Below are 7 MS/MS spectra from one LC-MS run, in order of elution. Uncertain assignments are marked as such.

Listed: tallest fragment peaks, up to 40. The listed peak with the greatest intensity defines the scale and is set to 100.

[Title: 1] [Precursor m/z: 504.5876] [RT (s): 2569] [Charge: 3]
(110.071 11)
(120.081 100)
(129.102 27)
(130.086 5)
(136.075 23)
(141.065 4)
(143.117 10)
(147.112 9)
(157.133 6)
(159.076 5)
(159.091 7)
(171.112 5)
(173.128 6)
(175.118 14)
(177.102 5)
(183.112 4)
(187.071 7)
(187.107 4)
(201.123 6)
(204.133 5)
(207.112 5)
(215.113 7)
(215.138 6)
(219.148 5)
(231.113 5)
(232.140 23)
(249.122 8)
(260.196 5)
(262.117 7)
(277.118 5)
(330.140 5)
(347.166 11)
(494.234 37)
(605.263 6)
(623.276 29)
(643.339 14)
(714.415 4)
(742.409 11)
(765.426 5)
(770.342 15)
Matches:
  KSQLGEVFEFD[Carbamidomethyl]R [possible]
Fragment ions: 120.081 = immonium F, 143.117 = int LG-28, 159.076 = int GE-28, 171.112 = int LG, 175.118 = y1, 187.071 = int GE, 249.122 = int FE-28, 277.118 = int FE, 330.140 = y2-17, 347.166 = y2, 494.234 = y3, 605.263 = y4-18, 623.276 = y4, 643.339 = b6, 714.415 = a7, 742.409 = b7, 770.342 = y5

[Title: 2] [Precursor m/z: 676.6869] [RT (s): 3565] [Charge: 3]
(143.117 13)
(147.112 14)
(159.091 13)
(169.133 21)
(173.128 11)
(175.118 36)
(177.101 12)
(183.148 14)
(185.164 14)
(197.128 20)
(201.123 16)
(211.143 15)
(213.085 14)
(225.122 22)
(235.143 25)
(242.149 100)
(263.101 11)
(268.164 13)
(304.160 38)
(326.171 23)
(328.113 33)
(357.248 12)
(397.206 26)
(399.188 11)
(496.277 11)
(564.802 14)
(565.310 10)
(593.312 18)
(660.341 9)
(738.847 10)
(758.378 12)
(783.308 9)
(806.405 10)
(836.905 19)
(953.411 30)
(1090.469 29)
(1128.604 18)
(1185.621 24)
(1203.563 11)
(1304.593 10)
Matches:
  LQIPVATTLHGLGC[Carbamidomethyl]FDER selected as M+1 [confident]
Modifications: carbamidomethylation on C14
Elemental formula: C89H143N25O27S
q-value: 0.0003
Fragment ions: 169.133 = int PV-28, 175.118 = y1, 183.148 = int IP-28, 197.128 = int PV, 211.143 = int IP, 225.122 = b2-17, 242.149 = b2, 263.101 = int FD, 268.164 = int PVA, 304.160 = y2, 738.847 = y13(2+), 783.308 = y6, 836.905 = y15(2+), 953.411 = y8, 1090.469 = y9, 1203.563 = y10, 1304.593 = y11

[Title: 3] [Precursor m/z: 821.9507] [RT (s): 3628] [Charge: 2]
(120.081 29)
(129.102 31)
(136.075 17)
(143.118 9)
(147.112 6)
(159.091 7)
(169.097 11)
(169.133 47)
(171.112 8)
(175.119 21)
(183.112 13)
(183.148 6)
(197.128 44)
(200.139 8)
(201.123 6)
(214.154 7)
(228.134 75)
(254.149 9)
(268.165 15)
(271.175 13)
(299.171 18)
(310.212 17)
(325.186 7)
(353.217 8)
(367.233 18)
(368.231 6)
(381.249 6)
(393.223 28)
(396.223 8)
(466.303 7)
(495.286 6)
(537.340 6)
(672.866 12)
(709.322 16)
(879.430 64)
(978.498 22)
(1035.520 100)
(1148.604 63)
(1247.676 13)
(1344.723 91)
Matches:
  AGVAPVLGVGINSDAFR [confident]
Modifications: none
Elemental formula: C73H119N21O22
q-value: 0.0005
Fragment ions: 120.081 = immonium F, 143.118 = int VA-28, 169.097 = int AP, 169.133 = int PV-28, 171.112 = int VA, 175.119 = y1, 197.128 = int PV, 200.139 = a3, 228.134 = b3, 268.165 = int VAP, 271.175 = a4, 299.171 = b4, 310.212 = int PVL, 325.186 = int GVAP, 367.233 = int VAPV, 368.231 = a5, 381.249 = int APVL, 393.223 = y3, 396.223 = b5, 466.303 = int PVLGV, 495.286 = b6, 672.866 = y13(2+), 709.322 = y6, 879.430 = y8, 978.498 = y9, 1035.520 = y10, 1148.604 = y11, 1247.676 = y12, 1344.723 = y13

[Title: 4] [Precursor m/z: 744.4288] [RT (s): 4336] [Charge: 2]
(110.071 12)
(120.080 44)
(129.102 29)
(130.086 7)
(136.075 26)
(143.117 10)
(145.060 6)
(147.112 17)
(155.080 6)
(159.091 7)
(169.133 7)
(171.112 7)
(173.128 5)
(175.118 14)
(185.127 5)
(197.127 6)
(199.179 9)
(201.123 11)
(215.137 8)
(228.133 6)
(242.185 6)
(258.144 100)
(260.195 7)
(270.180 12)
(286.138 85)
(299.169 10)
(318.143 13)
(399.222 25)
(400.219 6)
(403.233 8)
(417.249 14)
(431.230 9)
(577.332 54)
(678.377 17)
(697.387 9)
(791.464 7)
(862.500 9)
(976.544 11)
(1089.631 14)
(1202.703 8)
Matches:
  [Carbamidomethyl]-DLIINAITPGYIK [possible]
  D[Carbamidomethyl]LIINAITPGYIK [unlikely]
Fragment ions (best match): 129.102 = y1-18, 130.086 = y1-17, 136.075 = immonium Y, 145.060 = a1, 147.112 = y1, 155.080 = int PG, 185.127 = int AI, 197.127 = int IT-18, 215.137 = int IT, 228.133 = int IN, 242.185 = y2-18, 258.144 = a2, 260.195 = y2, 286.138 = b2, 299.169 = int INA, 318.143 = int PGY, 399.222 = b3, 400.219 = int NAIT, 431.230 = int PGYI, 577.332 = y5, 678.377 = y6, 697.387 = b6, 791.464 = y7, 862.500 = y8, 976.544 = y9, 1089.631 = y10, 1202.703 = y11

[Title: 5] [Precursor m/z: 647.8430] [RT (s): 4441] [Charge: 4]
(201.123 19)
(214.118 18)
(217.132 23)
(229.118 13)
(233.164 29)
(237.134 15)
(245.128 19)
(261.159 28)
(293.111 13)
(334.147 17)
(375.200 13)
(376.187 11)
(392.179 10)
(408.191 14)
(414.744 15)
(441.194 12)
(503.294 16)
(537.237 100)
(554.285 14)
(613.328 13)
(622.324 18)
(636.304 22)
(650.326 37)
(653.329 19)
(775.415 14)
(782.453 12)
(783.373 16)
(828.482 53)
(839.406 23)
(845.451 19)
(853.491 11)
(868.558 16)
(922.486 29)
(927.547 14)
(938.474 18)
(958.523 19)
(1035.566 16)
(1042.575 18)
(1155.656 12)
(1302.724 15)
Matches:
  HVDQGIPFYEVFLDVPVDELKK selected as M+1 [probable]
Modifications: none
Elemental formula: C122H183N27O35
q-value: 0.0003
Fragment ions: 237.134 = b2, 334.147 = b3-18, 376.187 = int EVF, 392.179 = int YEV, 408.191 = int PFY, 414.744 = y7(2+), 441.194 = int PVDE, 537.237 = b5, 554.285 = int PVDEL, 613.328 = y21(4+), 636.304 = int PFYEV, 650.326 = b6, 783.373 = int PFYEVF, 828.482 = y7, 927.547 = y8, 1042.575 = y9, 1155.656 = y10, 1302.724 = y11

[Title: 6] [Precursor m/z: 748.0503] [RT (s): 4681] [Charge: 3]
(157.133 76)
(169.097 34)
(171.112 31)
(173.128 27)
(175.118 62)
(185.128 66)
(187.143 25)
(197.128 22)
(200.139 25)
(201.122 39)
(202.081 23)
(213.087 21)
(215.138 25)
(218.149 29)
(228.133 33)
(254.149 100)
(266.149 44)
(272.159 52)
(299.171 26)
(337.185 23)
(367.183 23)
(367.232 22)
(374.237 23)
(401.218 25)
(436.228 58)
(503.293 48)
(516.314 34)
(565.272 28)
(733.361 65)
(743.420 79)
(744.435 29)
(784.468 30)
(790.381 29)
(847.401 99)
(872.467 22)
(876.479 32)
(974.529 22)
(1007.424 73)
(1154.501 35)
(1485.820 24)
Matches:
  LGFTILQSNIFC[Carbamidomethyl]GGPAEGGFR selected as M+1 [probable]
Modifications: carbamidomethylation on C12
Elemental formula: C101H153N27O29S
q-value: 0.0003
Fragment ions: 171.112 = b2, 175.118 = y1, 367.183 = y7(2+), 401.218 = b4-18, 436.228 = y4, 565.272 = y5, 733.361 = y7, 790.381 = y8, 847.401 = y9, 974.529 = b9, 1007.424 = y10, 1154.501 = y11

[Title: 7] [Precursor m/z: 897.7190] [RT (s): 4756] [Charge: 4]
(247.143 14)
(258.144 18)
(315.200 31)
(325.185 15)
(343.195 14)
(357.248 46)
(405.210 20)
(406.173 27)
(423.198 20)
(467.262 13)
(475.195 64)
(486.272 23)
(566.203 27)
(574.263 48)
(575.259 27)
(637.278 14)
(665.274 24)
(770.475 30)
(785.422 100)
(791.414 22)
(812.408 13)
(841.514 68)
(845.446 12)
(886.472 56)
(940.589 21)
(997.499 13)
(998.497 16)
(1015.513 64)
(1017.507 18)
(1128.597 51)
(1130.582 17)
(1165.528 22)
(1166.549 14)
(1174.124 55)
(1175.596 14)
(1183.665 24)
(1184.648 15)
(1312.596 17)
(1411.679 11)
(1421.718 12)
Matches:
  ASVFVAYTPVRDDFTSLGSFGSVDQVAAQTILPK selected as M+1 [possible]
Fragment ions: 258.144 = b3, 325.185 = int QTI-18, 343.195 = int QTI, 357.248 = y3, 405.210 = b4, 486.272 = b5-18, 770.475 = y7, 841.514 = y8, 940.589 = y9, 998.497 = b19-18(2+), 1183.665 = y11, 1421.718 = b13

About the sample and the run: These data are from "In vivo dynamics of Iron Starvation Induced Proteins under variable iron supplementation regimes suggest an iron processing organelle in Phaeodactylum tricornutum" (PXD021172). The sample was taken from Phaeodactylum tricornutum. The study follows the in vivo localisation of fluorescently tagged iron starvation induced proteins in the diatom Phaeodactylum tricornutum under different iron sources and iron status. A global proteomic analysis compared iron-deficient cells with iron-deficient cells exposed to the siderophore-analogue gallium-desferrichrome (Ga(III)-DFCH) to identify cellular responses to siderophores. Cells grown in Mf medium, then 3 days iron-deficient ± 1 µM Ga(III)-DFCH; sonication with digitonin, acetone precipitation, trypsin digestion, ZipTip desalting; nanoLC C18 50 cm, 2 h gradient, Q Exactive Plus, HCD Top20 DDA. Sample details: material: cells. Protease: trypsin. The measurements were made on Q Exactive Plus.